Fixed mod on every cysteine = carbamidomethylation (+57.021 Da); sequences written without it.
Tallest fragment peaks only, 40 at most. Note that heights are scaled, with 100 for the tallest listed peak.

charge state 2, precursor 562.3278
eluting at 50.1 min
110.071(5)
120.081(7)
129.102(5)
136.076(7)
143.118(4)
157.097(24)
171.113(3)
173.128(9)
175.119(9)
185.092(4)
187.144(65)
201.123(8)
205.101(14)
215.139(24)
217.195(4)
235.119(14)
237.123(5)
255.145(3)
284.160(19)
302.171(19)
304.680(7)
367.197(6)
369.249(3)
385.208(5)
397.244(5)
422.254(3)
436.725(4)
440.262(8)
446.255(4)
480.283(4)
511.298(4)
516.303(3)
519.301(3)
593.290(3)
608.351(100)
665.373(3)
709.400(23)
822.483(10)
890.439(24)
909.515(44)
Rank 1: TLSLTPAPAPR, secure
PTMs: none; Molecular formula: C50H86N14O15; Theoretical neutral mass: 1122.6397 Da; Error: +1.2 ppm; Share of listed intensity explained: 72%; Protein: Uncharacterized protein (A0A0F7SWK6); Location: 199-209; Species: Phaffia rhodozyma
Marked peaks: 173.13 [LS-CO internal]; 175.12 [y1]; 187.14 [a2]; 201.12 [LS internal]; 215.14 [b2]; 255.15 [y2-NH3]; 284.16 [b3-H2O]; 302.17 [b3]; 304.68 [y6++]; 367.20 [TPAP internal]; 397.24 [b4-H2O]; 422.25 [y4-H2O]; 440.26 [y4]; 446.26 [y9-H2O++]; 511.30 [y5]; 516.30 [b5]; 608.35 [y6]; 709.40 [y7]; 822.48 [y8]; 909.52 [y9]

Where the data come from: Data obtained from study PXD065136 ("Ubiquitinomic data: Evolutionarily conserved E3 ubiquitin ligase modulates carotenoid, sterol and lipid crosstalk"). Species: Phaffia rhodozyma. Experimental condition: strain: CBS 6938; genotype: wild type; material: cells; time: 12 h culture; extract: K-ε-GG ubiquitin remnant peptide enrichment. Digestion enzyme: trypsin. Fragmentation: HCD; instrument: Q Exactive HF-X.